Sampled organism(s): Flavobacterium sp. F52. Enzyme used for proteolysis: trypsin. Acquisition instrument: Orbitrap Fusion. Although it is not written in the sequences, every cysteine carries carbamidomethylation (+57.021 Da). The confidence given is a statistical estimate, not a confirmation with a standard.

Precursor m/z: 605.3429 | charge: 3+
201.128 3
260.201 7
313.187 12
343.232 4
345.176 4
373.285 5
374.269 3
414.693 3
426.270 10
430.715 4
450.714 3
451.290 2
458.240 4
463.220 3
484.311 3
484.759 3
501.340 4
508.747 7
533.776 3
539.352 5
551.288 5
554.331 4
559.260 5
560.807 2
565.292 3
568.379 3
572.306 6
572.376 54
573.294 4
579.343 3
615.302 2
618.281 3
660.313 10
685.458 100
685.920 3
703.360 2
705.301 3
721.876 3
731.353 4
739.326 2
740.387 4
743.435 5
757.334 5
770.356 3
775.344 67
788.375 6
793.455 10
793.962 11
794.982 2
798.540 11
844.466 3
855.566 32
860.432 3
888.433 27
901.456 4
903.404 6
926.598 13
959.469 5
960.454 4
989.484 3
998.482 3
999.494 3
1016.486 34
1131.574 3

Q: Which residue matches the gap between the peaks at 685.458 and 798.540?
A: The difference is 113.082, which corresponds to leucine or isoleucine (L/I), residue mass 113.084.

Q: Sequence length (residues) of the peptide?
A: A total of 17 residues.

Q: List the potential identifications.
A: DLTDKSDIAGILAQLLK (confidence 0.99)

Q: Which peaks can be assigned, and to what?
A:
- y2, 260.201
- y3, 373.285
- y4, 501.340
- y5, 572.376
- y6, 685.458
- y6++, 343.232
- y7, 798.540
- y8, 855.566
- y9, 926.598
- y15++, 793.455
- b5, 573.294
- b6, 660.313
- b7, 775.344
- b8, 888.433
- b9, 959.469
- b10, 1016.486
- b10++, 508.747
- b11++, 565.292
- y4-NH3, 484.311
- b7-H2O, 757.334
- b10-H2O, 998.482
- a8, 860.432
- internal-LAQ, 313.187
- internal-TDK, 345.176
- internal-ILAQ, 426.270
- y15++ isotope, 793.962

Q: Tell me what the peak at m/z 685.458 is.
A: mz=685.458; ion=y6; description=the last 6 residues (LAQLLK), charge 1+